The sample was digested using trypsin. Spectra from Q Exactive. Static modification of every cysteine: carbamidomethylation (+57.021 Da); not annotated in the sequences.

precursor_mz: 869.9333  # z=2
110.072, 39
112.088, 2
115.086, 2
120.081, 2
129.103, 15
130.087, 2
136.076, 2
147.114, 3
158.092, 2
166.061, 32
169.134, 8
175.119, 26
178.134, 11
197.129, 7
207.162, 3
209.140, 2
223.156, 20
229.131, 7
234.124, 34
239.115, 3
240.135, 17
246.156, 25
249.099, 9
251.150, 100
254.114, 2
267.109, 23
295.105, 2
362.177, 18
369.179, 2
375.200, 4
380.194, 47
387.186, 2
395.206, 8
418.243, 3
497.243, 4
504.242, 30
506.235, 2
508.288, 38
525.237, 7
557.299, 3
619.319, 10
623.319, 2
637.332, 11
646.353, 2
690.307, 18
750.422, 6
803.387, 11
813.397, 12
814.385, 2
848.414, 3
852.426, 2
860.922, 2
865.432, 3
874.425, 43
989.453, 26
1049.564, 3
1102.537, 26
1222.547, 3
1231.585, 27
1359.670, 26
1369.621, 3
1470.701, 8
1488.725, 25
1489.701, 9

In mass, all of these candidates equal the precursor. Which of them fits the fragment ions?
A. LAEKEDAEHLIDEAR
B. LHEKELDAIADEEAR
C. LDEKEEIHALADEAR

The answer is B.

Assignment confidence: 99%
Fragment matches: 110.072 is H immonium | 112.088 is R-NH3 immonium | 158.092 is y1-NH3 | 175.119 is y1 | 223.156 is a2 | 229.131 is y2-NH3 | 239.115 is internal-HE-CO | 246.156 is y2 | 249.099 is internal-HE-H2O | 251.150 is b2 | 267.109 is internal-HE | 362.177 is b3-H2O | 369.179 is internal-EKE-H2O | 375.200 is y3 | 380.194 is b3 | 387.186 is internal-EKE | 395.206 is internal-HEK | 504.242 is y4 | 508.288 is b4 | 619.319 is b5-H2O | 637.332 is b5 | 690.307 is y6 | 750.422 is b6 | 803.387 is y7 | 813.397 is y14++ | 848.414 is b7-NH3 | 860.922 is p-H2O++ | 865.432 is b7 | 874.425 is y8 | 989.453 is y9 | 1049.564 is b9 | 1102.537 is y10 | 1231.585 is y11 | 1359.670 is y12 | 1470.701 is y13-H2O | 1488.725 is y13